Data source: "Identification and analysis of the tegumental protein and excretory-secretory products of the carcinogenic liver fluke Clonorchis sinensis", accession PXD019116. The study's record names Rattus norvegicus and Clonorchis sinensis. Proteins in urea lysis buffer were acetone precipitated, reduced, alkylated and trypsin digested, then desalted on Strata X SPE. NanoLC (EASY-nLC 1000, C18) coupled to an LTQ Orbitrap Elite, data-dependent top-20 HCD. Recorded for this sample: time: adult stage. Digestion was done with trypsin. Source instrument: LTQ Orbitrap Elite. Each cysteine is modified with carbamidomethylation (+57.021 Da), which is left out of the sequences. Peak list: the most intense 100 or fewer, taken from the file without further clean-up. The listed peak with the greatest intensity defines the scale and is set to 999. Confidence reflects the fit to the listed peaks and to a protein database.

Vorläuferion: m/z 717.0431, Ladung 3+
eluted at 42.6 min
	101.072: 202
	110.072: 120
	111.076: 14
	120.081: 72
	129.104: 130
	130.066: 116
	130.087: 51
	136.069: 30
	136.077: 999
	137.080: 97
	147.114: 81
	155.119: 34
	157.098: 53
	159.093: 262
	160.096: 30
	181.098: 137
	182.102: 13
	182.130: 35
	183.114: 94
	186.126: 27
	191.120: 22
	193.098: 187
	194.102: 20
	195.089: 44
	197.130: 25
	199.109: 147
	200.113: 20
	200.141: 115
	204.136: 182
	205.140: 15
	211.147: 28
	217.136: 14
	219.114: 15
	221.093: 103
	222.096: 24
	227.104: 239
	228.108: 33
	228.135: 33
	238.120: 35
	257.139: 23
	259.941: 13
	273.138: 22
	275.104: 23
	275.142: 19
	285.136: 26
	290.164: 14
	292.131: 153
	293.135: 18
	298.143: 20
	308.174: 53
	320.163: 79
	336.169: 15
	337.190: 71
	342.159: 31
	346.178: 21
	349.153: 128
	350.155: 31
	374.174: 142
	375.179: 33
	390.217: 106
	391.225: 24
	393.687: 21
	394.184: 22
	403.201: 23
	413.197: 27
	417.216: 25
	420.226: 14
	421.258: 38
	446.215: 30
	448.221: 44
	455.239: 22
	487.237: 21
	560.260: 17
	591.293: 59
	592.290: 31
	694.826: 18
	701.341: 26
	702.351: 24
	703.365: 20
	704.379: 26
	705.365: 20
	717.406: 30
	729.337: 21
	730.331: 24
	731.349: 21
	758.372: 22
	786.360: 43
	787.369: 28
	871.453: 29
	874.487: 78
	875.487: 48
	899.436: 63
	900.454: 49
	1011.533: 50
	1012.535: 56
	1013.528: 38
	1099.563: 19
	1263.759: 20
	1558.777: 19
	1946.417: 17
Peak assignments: imm Q 101.072, imm H 110.072, imm H isotope 111.076, imm F 120.081, a2 129.104, y1-17 130.087, imm Y 136.077, imm Y isotope 137.080, y1 147.114, b2 157.098, imm W 159.093, imm W isotope 160.096, y2-18 186.126, FA-28 internal 191.120, GY-28 internal 193.098, GY-28 internal isotope 194.102, HG internal 195.089, VP internal 197.130, PE-28 internal 199.109, PE-28 internal isotope 200.113, QV-28 internal 200.141, y2 204.136, y2 isotope 205.140, FA internal 219.114, GY internal 221.093, GY internal isotope 222.096, PE internal 227.104, PE internal isotope 228.108, QV internal 228.135, FH-28 internal 257.139, FH internal 285.136, YQ internal 292.131, YQ internal isotope 293.135, HGL internal 308.174, b3 320.163, FHG internal 342.159, GYQ internal 349.153, GYQ internal isotope 350.155, PEF internal 374.174, PEF internal isotope 375.179, y3 390.217, AFHG internal 413.197, a4 420.226, HGLI internal 421.258, b4 448.221, y4-17 487.237, y5 591.293, y6 704.379, PEFAFH internal 729.337, y8 874.487, y8 isotope 875.487
Plausible peptides:
- VGYQVPEFAFHGLISNWGK, firm, 99%
Precursor mass error: +13.1 ppm | Explained intensity: 74%